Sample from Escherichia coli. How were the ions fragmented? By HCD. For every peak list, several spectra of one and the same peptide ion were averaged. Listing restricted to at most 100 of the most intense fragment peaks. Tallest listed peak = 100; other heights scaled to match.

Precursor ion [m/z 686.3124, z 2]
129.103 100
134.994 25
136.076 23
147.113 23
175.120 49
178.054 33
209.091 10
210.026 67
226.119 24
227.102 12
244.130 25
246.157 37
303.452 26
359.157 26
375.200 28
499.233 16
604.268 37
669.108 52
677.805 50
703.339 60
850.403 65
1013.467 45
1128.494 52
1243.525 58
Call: KDDYFVNDEAR
P(correct): 99%
Modified residues: none
Calculated monoisotopic mass: 1370.6103 Da
Assignments: {"immonium Y": 136.076, "y1+": 175.120, "b2-H2O+": 226.119, "b2-NH3+": 227.102, "b2+": 244.130, "y2+": 246.157, "b3+": 359.157, "y3+": 375.200, "y5+": 604.268, "parent-NH3++": 677.805, "y6+": 703.339, "y7+": 850.403, "y8+": 1013.467, "y9+": 1128.494, "y10+": 1243.525}